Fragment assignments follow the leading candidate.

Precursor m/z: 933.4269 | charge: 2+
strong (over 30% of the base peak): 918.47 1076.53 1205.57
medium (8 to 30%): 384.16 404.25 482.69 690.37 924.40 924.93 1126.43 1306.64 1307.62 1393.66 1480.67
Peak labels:
404.25  y4
690.37  y8
918.47  y11
1076.53  y13
1205.57  y14
1306.64  y15
1393.66  y16
1480.67  y17
Candidate peptides:
#1 AEGGASSTEGTGGNGGTATGVK | 90%
Modified residues: none
Elemental formula: C72H120N24O34
Monoisotopic mass: 1864.8399 Da
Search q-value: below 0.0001
Protein's organism: [Clostridium] asparagiforme
Observed mass: 1864.839 Da

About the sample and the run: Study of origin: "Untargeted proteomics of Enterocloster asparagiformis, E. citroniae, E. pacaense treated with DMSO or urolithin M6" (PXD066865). Sample details: material: cell lysate; treatment: vehicle (DMSO); time: 4 h. The protease used was trypsin. Acquisition instrument: Orbitrap Fusion.